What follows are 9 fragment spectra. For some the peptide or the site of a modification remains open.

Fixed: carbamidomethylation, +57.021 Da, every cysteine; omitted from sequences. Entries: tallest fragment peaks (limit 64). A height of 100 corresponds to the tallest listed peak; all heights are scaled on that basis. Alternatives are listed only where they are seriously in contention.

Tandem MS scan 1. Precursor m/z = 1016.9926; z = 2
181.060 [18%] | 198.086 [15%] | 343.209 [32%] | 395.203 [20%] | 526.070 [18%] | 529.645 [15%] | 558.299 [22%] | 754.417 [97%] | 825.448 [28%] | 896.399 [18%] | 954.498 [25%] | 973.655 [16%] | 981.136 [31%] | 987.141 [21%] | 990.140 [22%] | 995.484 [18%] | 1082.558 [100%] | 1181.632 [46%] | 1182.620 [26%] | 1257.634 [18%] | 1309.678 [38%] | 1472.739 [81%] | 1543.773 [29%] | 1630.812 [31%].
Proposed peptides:
1) GSEGASAYQVQEAPVSQPAR selected as M+1 [0.99]
Identified fragments:
181.060 [18%] <none> | 198.086 [15%] <none> | 343.209 [32%] <y3> | 395.203 [20%] <none> | 526.070 [18%] <none> | 529.645 [15%] <none> | 558.299 [22%] <y5> | 754.417 [97%] <y7> | 825.448 [28%] <y8> | 896.399 [18%] <none> | 954.498 [25%] <y9> | 973.655 [16%] <none> | 981.136 [31%] <none> | 987.141 [21%] <none> | 990.140 [22%] <none> | 995.484 [18%] <none> | 1082.558 [100%] <y10> | 1181.632 [46%] <y11> | 1182.620 [26%] <none> | 1257.634 [18%] <none> | 1309.678 [38%] <y12> | 1472.739 [81%] <y13> | 1543.773 [29%] <y14> | 1630.812 [31%] <y15>.

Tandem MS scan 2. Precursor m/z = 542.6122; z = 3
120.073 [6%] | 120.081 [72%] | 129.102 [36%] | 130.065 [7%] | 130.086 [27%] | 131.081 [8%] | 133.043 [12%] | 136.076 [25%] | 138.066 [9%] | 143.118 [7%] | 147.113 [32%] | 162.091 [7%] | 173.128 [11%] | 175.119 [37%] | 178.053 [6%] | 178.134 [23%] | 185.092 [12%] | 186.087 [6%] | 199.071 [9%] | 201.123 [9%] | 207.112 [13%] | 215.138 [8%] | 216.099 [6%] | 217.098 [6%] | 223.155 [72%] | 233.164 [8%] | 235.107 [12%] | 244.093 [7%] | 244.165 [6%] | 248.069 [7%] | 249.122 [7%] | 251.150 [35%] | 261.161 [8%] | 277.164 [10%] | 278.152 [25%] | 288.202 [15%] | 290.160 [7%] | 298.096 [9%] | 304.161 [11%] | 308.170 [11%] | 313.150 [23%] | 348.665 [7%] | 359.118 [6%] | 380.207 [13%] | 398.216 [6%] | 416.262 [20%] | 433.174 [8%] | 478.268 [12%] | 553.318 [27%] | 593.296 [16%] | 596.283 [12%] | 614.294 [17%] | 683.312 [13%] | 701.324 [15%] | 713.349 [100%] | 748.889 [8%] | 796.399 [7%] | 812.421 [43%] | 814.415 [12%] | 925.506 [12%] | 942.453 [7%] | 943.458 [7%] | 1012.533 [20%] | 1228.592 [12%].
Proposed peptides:
1) HIFSESLVCHQIR [0.99]
Identified fragments:
120.073 [6%] <none> | 120.081 [72%] <immonium F> | 129.102 [36%] <none> | 130.065 [7%] <none> | 130.086 [27%] <none> | 131.081 [8%] <none> | 133.043 [12%] <immonium C(cam)> | 136.076 [25%] <none> | 138.066 [9%] <none> | 143.118 [7%] <none> | 147.113 [32%] <none> | 162.091 [7%] <none> | 173.128 [11%] <internal-SL-CO> | 175.119 [37%] <y1> | 178.053 [6%] <none> | 178.134 [23%] <none> | 185.092 [12%] <none> | 186.087 [6%] <none> | 199.071 [9%] <none> | 201.123 [9%] <internal-SL> | 207.112 [13%] <internal-FS-CO> | 215.138 [8%] <none> | 216.099 [6%] <none> | 217.098 [6%] <internal-FS-H2O> | 223.155 [72%] <a2> | 233.164 [8%] <internal-IF-CO> | 235.107 [12%] <internal-FS> | 244.093 [7%] <none> | 244.165 [6%] <none> | 248.069 [7%] <none> | 249.122 [7%] <none> | 251.150 [35%] <b2> | 261.161 [8%] <internal-IF> | 277.164 [10%] <y4^2+> | 278.152 [25%] <none> | 288.202 [15%] <y2> | 290.160 [7%] <none> | 298.096 [9%] <internal-CH> | 304.161 [11%] <none> | 308.170 [11%] <none> | 313.150 [23%] <none> | 348.665 [7%] <y5-NH3^2+> | 359.118 [6%] <none> | 380.207 [13%] <b3-H2O> | 398.216 [6%] <b3> | 416.262 [20%] <y3> | 433.174 [8%] <none> | 478.268 [12%] <none> | 553.318 [27%] <y4> | 593.296 [16%] <none> | 596.283 [12%] <b5-H2O> | 614.294 [17%] <b5> | 683.312 [13%] <b6-H2O> | 701.324 [15%] <b6> | 713.349 [100%] <y5> | 748.889 [8%] <none> | 796.399 [7%] <b7-H2O> | 812.421 [43%] <y6> | 814.415 [12%] <b7> | 925.506 [12%] <y7> | 942.453 [7%] <none> | 943.458 [7%] <none> | 1012.533 [20%] <y8> | 1228.592 [12%] <y10>.

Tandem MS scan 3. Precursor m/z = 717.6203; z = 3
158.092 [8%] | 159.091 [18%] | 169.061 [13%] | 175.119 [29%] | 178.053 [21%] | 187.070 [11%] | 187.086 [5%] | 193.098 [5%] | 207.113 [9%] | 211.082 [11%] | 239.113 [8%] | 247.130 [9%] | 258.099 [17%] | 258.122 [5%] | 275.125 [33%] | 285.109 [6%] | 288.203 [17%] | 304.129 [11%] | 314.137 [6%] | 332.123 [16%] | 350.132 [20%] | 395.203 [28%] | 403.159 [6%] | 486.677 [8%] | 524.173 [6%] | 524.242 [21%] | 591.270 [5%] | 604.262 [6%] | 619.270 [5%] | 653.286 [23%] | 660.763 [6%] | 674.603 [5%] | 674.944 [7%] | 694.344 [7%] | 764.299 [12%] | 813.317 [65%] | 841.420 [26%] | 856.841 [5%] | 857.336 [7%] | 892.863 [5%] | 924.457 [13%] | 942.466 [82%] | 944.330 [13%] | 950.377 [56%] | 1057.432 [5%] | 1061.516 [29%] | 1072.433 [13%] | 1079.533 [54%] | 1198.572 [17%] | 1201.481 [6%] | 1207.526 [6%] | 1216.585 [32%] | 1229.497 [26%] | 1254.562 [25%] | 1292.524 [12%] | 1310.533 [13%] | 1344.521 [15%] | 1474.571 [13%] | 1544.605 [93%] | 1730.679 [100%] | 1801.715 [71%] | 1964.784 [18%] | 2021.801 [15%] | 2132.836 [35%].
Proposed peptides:
1) EGYAWAEDKEHCEEYGR with a sodium ion in place of a proton (+21.982 Da); the site is not settled [0.90]
Identified fragments:
158.092 [8%] <y1-NH3> | 159.091 [18%] <immonium W> | 169.061 [13%] <b2-H2O> | 175.119 [29%] <y1> | 178.053 [21%] <none> | 187.070 [11%] <b2> | 187.086 [5%] <none> | 193.098 [5%] <none> | 207.113 [9%] <none> | 211.082 [11%] <none> | 239.113 [8%] <none> | 247.130 [9%] <none> | 258.099 [17%] <none> | 258.122 [5%] <internal-AW> | 275.125 [33%] <none> | 285.109 [6%] <none> | 288.203 [17%] <none> | 304.129 [11%] <none> | 314.137 [6%] <none> | 332.123 [16%] <b3-H2O> | 350.132 [20%] <b3> | 395.203 [28%] <y3> | 403.159 [6%] <b4-H2O> | 486.677 [8%] <none> | 524.173 [6%] <internal-WAED(na)> | 524.242 [21%] <y4> | 591.270 [5%] <none> | 604.262 [6%] <y9^2+> | 619.270 [5%] <none> | 653.286 [23%] <y5> | 660.763 [6%] <b11-H2O^2+> | 674.603 [5%] <y16^3+> | 674.944 [7%] <none> | 694.344 [7%] <none> | 764.299 [12%] <y12-NH3^2+> | 813.317 [65%] <y6> | 841.420 [26%] <none> | 856.841 [5%] <y13-H2O^2+> | 857.336 [7%] <y13-NH3^2+> | 892.863 [5%] <none> | 924.457 [13%] <none> | 942.466 [82%] <none> | 944.330 [13%] <b8> | 950.377 [56%] <y7> | 1057.432 [5%] <none> | 1061.516 [29%] <none> | 1072.433 [13%] <b9> | 1079.533 [54%] <none> | 1198.572 [17%] <none> | 1201.481 [6%] <b10> | 1207.526 [6%] <y9> | 1216.585 [32%] <none> | 1229.497 [26%] <none> | 1254.562 [25%] <none> | 1292.524 [12%] <none> | 1310.533 [13%] <none> | 1344.521 [15%] <y10> | 1474.571 [13%] <none> | 1544.605 [93%] <y12> | 1730.679 [100%] <y13> | 1801.715 [71%] <y14> | 1964.784 [18%] <y15> | 2021.801 [15%] <y16> | 2132.836 [35%] <none>.

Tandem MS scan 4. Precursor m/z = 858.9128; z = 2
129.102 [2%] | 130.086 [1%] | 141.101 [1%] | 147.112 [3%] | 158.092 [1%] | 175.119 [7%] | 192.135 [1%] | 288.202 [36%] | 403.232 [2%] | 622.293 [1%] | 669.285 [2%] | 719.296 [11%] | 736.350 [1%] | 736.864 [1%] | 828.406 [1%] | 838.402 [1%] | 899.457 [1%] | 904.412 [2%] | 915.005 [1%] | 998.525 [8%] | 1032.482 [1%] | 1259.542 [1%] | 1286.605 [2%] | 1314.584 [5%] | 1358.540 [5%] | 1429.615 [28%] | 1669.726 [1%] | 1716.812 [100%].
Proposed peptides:
1) SASPAPADVAPAQEDLR and a sodium ion in place of a proton (+21.982 Da), position not fixed by the fragments [0.40]
Identified fragments:
129.102 [2%] <none> | 130.086 [1%] <none> | 141.101 [1%] <none> | 147.112 [3%] <none> | 158.092 [1%] <y1-NH3> | 175.119 [7%] <y1> | 192.135 [1%] <none> | 288.202 [36%] <y2> | 403.232 [2%] <y3> | 622.293 [1%] <none> | 669.285 [2%] <none> | 719.296 [11%] <b8> | 736.350 [1%] <none> | 736.864 [1%] <none> | 828.406 [1%] <none> | 838.402 [1%] <none> | 899.457 [1%] <y8> | 904.412 [2%] <none> | 915.005 [1%] <none> | 998.525 [8%] <y9> | 1032.482 [1%] <none> | 1259.542 [1%] <none> | 1286.605 [2%] <y12-NH3> | 1314.584 [5%] <b14> | 1358.540 [5%] <none> | 1429.615 [28%] <b15> | 1669.726 [1%] <none> | 1716.812 [100%] <precursor>.

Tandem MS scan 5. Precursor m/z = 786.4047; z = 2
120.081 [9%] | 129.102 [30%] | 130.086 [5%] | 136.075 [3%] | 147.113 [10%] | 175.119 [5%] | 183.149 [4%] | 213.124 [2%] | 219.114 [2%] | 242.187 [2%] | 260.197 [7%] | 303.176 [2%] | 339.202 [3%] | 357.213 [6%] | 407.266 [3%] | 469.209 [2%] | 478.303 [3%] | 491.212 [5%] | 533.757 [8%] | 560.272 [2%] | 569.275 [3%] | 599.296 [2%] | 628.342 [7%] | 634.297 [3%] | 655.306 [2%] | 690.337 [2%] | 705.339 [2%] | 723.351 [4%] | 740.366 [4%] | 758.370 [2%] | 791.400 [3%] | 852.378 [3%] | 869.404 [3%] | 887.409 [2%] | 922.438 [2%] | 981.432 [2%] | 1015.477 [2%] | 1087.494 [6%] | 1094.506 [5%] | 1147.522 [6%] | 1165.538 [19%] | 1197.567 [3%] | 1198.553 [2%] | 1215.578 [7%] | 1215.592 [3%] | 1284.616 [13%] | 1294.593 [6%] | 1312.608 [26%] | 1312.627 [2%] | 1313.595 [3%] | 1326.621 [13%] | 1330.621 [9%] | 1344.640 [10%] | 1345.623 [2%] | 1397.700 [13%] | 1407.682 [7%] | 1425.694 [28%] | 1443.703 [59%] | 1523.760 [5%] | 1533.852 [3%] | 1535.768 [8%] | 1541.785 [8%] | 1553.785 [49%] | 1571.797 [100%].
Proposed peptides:
1) KVESLQEEIAFLK plus a calcium ion in place of two protons (+37.947 Da), site not determined [0.90]
Identified fragments:
120.081 [9%] <immonium F> | 129.102 [30%] <y1-H2O> | 130.086 [5%] <y1-NH3> | 136.075 [3%] <none> | 147.113 [10%] <y1> | 175.119 [5%] <none> | 183.149 [4%] <none> | 213.124 [2%] <none> | 219.114 [2%] <internal-AF> | 242.187 [2%] <y2-H2O> | 260.197 [7%] <y2> | 303.176 [2%] <none> | 339.202 [3%] <b3-H2O> | 357.213 [6%] <b3> | 407.266 [3%] <y3> | 469.209 [2%] <none> | 478.303 [3%] <y4> | 491.212 [5%] <b8^2+> | 533.757 [8%] <none> | 560.272 [2%] <none> | 569.275 [3%] <none> | 599.296 [2%] <y10-H2O^2+> | 628.342 [7%] <none> | 634.297 [3%] <none> | 655.306 [2%] <none> | 690.337 [2%] <none> | 705.339 [2%] <none> | 723.351 [4%] <none> | 740.366 [4%] <y6-H2O> | 758.370 [2%] <y6> | 791.400 [3%] <none> | 852.378 [3%] <none> | 869.404 [3%] <y7-H2O> | 887.409 [2%] <y7> | 922.438 [2%] <none> | 981.432 [2%] <b8> | 1015.477 [2%] <y8> | 1087.494 [6%] <none> | 1094.506 [5%] <b9> | 1147.522 [6%] <b10-H2O> | 1165.538 [19%] <b10> | 1197.567 [3%] <y10-H2O> | 1198.553 [2%] <y10-NH3> | 1215.578 [7%] <none> | 1215.592 [3%] <y10> | 1284.616 [13%] <a11> | 1294.593 [6%] <b11-H2O> | 1312.608 [26%] <b11> | 1312.627 [2%] <none> | 1313.595 [3%] <none> | 1326.621 [13%] <y11-H2O> | 1330.621 [9%] <none> | 1344.640 [10%] <y11> | 1345.623 [2%] <none> | 1397.700 [13%] <a12> | 1407.682 [7%] <b12-H2O> | 1425.694 [28%] <b12> | 1443.703 [59%] <y12> | 1523.760 [5%] <none> | 1533.852 [3%] <none> | 1535.768 [8%] <none> | 1541.785 [8%] <none> | 1553.785 [49%] <none> | 1571.797 [100%] <precursor>.

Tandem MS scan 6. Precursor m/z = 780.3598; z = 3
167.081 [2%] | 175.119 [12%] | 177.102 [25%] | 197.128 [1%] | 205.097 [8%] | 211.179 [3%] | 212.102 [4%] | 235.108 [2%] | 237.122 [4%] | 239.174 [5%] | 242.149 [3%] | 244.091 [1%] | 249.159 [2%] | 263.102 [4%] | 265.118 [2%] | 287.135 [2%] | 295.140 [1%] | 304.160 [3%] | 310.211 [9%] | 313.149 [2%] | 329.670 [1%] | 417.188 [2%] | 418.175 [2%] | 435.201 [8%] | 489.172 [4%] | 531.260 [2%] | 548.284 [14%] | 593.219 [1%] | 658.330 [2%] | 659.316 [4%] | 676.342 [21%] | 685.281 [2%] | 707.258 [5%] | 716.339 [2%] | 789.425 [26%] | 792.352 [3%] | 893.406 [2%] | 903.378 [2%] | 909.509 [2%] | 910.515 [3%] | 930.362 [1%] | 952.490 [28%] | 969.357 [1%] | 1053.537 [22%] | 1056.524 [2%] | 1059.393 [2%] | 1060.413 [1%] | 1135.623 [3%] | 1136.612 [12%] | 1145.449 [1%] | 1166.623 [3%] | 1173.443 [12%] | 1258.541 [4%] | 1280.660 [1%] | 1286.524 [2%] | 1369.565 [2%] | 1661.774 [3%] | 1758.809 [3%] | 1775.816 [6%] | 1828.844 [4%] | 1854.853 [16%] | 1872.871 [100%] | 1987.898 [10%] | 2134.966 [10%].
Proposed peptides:
1) GFFDPNTEENLTYLQLMER + a sodium ion in place of a proton (+21.982 Da) (site open) [0.90]
Identified fragments:
167.081 [2%] <none> | 175.119 [12%] <y1> | 177.102 [25%] <a2> | 197.128 [1%] <none> | 205.097 [8%] <b2> | 211.179 [3%] <none> | 212.102 [4%] <internal-PN> | 235.108 [2%] <internal-FD-CO> | 237.122 [4%] <internal-TY-CO> | 239.174 [5%] <none> | 242.149 [3%] <internal-LQ> | 244.091 [1%] <internal-EN> | 249.159 [2%] <none> | 263.102 [4%] <internal-FD> | 265.118 [2%] <internal-TY> | 287.135 [2%] <y2-NH3> | 295.140 [1%] <internal-PNT-H2O> | 304.160 [3%] <y2> | 310.211 [9%] <none> | 313.149 [2%] <internal-PNT> | 329.670 [1%] <y5-H2O^2+> | 417.188 [2%] <y3-H2O> | 418.175 [2%] <y3-NH3> | 435.201 [8%] <y3> | 489.172 [4%] <none> | 531.260 [2%] <y4-NH3> | 548.284 [14%] <y4> | 593.219 [1%] <internal-PNTE(na)E> | 658.330 [2%] <y5-H2O> | 659.316 [4%] <y5-NH3> | 676.342 [21%] <y5> | 685.281 [2%] <none> | 707.258 [5%] <internal-PNTE(na)EN> | 716.339 [2%] <none> | 789.425 [26%] <y6> | 792.352 [3%] <none> | 893.406 [2%] <none> | 903.378 [2%] <none> | 909.509 [2%] <none> | 910.515 [3%] <none> | 930.362 [1%] <b8> | 952.490 [28%] <y7> | 969.357 [1%] <none> | 1053.537 [22%] <y8> | 1056.524 [2%] <none> | 1059.393 [2%] <b9> | 1060.413 [1%] <none> | 1135.623 [3%] <none> | 1136.612 [12%] <none> | 1145.449 [1%] <a10> | 1166.623 [3%] <y9> | 1173.443 [12%] <b10> | 1258.541 [4%] <none> | 1280.660 [1%] <y10> | 1286.524 [2%] <b11> | 1369.565 [2%] <b12-H2O> | 1661.774 [3%] <y13> | 1758.809 [3%] <none> | 1775.816 [6%] <y14> | 1828.844 [4%] <none> | 1854.853 [16%] <y15-H2O> | 1872.871 [100%] <y15> | 1987.898 [10%] <y16> | 2134.966 [10%] <y17>.

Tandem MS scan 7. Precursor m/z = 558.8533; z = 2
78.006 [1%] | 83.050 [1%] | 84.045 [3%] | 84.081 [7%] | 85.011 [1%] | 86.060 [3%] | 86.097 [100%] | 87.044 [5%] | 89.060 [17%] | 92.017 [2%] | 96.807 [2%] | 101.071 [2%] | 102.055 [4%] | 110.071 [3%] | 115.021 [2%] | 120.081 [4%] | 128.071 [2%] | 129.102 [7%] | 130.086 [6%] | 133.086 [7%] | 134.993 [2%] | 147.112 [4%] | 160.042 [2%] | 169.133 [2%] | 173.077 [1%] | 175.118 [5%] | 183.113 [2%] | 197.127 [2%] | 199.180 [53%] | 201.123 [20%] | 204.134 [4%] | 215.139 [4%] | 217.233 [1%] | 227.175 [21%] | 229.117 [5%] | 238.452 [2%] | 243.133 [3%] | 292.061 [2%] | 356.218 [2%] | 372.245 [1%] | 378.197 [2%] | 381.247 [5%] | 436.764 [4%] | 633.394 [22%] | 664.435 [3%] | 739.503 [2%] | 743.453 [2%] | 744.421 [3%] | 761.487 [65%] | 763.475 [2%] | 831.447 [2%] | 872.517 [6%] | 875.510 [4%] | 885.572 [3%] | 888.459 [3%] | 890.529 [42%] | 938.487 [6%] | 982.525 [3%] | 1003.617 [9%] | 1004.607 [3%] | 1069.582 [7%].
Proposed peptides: unassigned

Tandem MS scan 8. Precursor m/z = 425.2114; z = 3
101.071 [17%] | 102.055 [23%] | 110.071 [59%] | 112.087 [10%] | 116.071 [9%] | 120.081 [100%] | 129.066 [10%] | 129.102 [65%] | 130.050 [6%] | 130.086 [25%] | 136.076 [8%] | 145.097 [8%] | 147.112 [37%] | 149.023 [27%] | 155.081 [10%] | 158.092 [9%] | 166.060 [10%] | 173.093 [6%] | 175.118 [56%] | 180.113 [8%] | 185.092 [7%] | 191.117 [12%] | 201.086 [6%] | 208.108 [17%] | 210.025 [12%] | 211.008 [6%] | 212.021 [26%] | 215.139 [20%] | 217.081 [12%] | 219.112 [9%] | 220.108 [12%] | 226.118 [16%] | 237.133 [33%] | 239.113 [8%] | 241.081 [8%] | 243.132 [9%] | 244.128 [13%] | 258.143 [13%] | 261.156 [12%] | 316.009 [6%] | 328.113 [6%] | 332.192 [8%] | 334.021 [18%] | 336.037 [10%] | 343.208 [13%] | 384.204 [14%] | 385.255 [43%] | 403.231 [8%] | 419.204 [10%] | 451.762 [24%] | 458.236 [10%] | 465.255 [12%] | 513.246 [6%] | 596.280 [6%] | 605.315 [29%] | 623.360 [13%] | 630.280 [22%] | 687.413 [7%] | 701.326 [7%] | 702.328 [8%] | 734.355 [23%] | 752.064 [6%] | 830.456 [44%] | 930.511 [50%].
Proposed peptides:
1) VHFETQEAANK [0.99]
Identified fragments:
101.071 [17%] <immonium Q> | 102.055 [23%] <immonium E> | 110.071 [59%] <immonium H> | 112.087 [10%] <none> | 116.071 [9%] <none> | 120.081 [100%] <immonium F> | 129.066 [10%] <none> | 129.102 [65%] <y1-H2O> | 130.050 [6%] <none> | 130.086 [25%] <y1-NH3> | 136.076 [8%] <none> | 145.097 [8%] <none> | 147.112 [37%] <y1> | 149.023 [27%] <none> | 155.081 [10%] <none> | 158.092 [9%] <none> | 166.060 [10%] <none> | 173.093 [6%] <none> | 175.118 [56%] <none> | 180.113 [8%] <none> | 185.092 [7%] <none> | 191.117 [12%] <none> | 201.086 [6%] <none> | 208.108 [17%] <none> | 210.025 [12%] <none> | 211.008 [6%] <none> | 212.021 [26%] <none> | 215.139 [20%] <none> | 217.081 [12%] <none> | 219.112 [9%] <none> | 220.108 [12%] <none> | 226.118 [16%] <none> | 237.133 [33%] <b2> | 239.113 [8%] <none> | 241.081 [8%] <none> | 243.132 [9%] <none> | 244.128 [13%] <y2-NH3> | 258.143 [13%] <none> | 261.156 [12%] <y2> | 316.009 [6%] <none> | 328.113 [6%] <none> | 332.192 [8%] <y3> | 334.021 [18%] <none> | 336.037 [10%] <none> | 343.208 [13%] <none> | 384.204 [14%] <b3> | 385.255 [43%] <none> | 403.231 [8%] <y4> | 419.204 [10%] <precursor-H2O^3+> | 451.762 [24%] <none> | 458.236 [10%] <none> | 465.255 [12%] <none> | 513.246 [6%] <b4> | 596.280 [6%] <b5-H2O> | 605.315 [29%] <none> | 623.360 [13%] <none> | 630.280 [22%] <none> | 687.413 [7%] <none> | 701.326 [7%] <none> | 702.328 [8%] <none> | 734.355 [23%] <none> | 752.064 [6%] <none> | 830.456 [44%] <none> | 930.511 [50%] <none>.

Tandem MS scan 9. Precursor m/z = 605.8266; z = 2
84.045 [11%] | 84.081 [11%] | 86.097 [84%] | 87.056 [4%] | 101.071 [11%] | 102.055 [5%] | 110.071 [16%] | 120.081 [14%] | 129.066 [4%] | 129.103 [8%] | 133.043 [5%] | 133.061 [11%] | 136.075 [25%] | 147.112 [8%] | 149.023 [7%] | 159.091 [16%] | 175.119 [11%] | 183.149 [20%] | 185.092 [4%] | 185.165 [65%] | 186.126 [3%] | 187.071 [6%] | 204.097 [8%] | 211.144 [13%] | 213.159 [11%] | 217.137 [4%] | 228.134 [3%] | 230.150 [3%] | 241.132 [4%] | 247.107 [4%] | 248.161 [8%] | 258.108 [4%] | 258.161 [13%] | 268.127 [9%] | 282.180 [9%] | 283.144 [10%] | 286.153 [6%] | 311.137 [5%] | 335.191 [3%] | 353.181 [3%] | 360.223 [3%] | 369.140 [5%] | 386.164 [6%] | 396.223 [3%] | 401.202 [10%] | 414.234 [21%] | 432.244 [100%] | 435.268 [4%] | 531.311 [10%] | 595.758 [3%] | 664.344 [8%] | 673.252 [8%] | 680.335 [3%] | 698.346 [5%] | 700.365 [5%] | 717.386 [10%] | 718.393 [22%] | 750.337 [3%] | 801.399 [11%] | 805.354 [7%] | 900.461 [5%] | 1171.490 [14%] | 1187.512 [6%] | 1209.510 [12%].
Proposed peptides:
1) QEQIQAVPIAN [0.80]
Identified fragments:
84.045 [11%] <immonium E-H2O> | 84.081 [11%] <none> | 86.097 [84%] <immonium L/I> | 87.056 [4%] <immonium N> | 101.071 [11%] <a1> | 102.055 [5%] <immonium E> | 110.071 [16%] <none> | 120.081 [14%] <none> | 129.066 [4%] <none> | 129.103 [8%] <none> | 133.043 [5%] <none> | 133.061 [11%] <y1> | 136.075 [25%] <none> | 147.112 [8%] <none> | 149.023 [7%] <none> | 159.091 [16%] <none> | 175.119 [11%] <none> | 183.149 [20%] <none> | 185.092 [4%] <none> | 185.165 [65%] <none> | 186.126 [3%] <none> | 187.071 [6%] <y2-NH3> | 204.097 [8%] <y2> | 211.144 [13%] <none> | 213.159 [11%] <none> | 217.137 [4%] <none> | 228.134 [3%] <none> | 230.150 [3%] <none> | 241.132 [4%] <none> | 247.107 [4%] <none> | 248.161 [8%] <none> | 258.108 [4%] <b2> | 258.161 [13%] <none> | 268.127 [9%] <none> | 282.180 [9%] <internal-PIA> | 283.144 [10%] <none> | 286.153 [6%] <none> | 311.137 [5%] <none> | 335.191 [3%] <none> | 353.181 [3%] <none> | 360.223 [3%] <none> | 369.140 [5%] <b3-NH3> | 386.164 [6%] <b3> | 396.223 [3%] <y4-H2O> | 401.202 [10%] <none> | 414.234 [21%] <y4> | 432.244 [100%] <none> | 435.268 [4%] <none> | 531.311 [10%] <none> | 595.758 [3%] <none> | 664.344 [8%] <none> | 673.252 [8%] <none> | 680.335 [3%] <b6-H2O> | 698.346 [5%] <b6> | 700.365 [5%] <none> | 717.386 [10%] <none> | 718.393 [22%] <none> | 750.337 [3%] <none> | 801.399 [11%] <none> | 805.354 [7%] <none> | 900.461 [5%] <none> | 1171.490 [14%] <none> | 1187.512 [6%] <none> | 1209.510 [12%] <none>.

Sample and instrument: In terms of species, the sample is from Rattus norvegicus. Proteolysis was carried out with trypsin. For these measurements the instrument was Q Exactive. Charge deconvolution was applied to those fragments whose charge was readable.